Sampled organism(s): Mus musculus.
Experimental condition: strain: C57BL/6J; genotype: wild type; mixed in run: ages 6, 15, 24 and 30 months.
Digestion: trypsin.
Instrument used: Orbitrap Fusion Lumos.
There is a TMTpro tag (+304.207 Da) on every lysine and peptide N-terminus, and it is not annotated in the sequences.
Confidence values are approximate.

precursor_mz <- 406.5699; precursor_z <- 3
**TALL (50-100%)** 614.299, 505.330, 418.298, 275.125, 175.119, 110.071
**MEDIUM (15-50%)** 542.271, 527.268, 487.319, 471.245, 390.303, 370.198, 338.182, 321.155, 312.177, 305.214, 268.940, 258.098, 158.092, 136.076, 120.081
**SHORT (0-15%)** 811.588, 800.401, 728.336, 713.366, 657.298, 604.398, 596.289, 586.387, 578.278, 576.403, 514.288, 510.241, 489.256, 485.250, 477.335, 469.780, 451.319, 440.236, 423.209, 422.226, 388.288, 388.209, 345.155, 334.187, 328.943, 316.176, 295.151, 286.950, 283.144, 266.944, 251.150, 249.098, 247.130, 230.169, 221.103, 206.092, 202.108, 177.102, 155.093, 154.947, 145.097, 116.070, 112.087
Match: LSVSSQHR
Confidence in the match: very high
Elemental formula: C45[13C]7H89N15[15N]2O16; Calculated monoisotopic mass: 1216.6849 Da; Error: +2.5 ppm; Neutral mass: 1216.688 Da; Order not fixed by the main ion series: none
Marked peaks:
mz,ion
175.119,y1
312.177,y2
440.236,y3
527.268,y4
614.299,y5
713.366,y6
800.401,y7
418.298,b1
505.330,b2
604.398,b3
158.092,y1-NH3
295.151,y2-NH3
422.226,y3-H2O
423.209,y3-NH3
510.241,y4-NH3
596.289,y5-H2O
487.319,b2-H2O
586.387,b3-H2O
390.303,a1
477.335,a2
576.403,a3
110.071,immonium H
112.087,immonium R-NH3
305.214,intact tag